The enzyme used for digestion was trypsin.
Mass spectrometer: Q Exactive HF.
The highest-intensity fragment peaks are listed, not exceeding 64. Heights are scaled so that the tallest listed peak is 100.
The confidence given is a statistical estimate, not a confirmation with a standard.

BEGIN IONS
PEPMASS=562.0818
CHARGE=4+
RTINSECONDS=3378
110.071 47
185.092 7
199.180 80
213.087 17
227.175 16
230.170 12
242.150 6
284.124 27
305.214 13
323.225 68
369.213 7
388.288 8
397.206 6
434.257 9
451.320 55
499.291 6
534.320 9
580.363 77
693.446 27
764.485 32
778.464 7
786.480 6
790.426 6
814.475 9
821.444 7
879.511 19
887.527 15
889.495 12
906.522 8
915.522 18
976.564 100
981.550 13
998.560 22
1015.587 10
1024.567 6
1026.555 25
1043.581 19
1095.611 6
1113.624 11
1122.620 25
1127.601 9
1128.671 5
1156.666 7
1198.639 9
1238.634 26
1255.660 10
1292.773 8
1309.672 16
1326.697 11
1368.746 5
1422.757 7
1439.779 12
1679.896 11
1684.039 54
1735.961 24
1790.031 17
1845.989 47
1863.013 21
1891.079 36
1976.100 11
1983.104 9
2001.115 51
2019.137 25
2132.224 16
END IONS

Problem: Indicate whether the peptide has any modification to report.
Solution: Yes, report a TMTpro tag on the N-terminus and a TMTpro tag on K15.

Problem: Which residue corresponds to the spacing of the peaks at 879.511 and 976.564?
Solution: A difference of 97.053 is observed; it matches proline (P), residue mass 97.053.

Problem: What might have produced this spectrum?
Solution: [+304.2071]-LLQTSVSVHPDAIEK[+304.2071], probability 0.99

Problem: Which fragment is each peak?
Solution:
m/z 451.320: y1 +K[+304.2071]
m/z 580.363: y2 +E
m/z 693.446: y3 +I
m/z 764.485: y4 +A
m/z 879.511: y5 +D
m/z 976.564: y6 +P
m/z 1113.624: y7 +H
m/z 1095.611: y7-H2O
m/z 284.124: internal-PDA
m/z 397.206: internal-PDAI
m/z 110.071: imm H
m/z 305.214: intact tag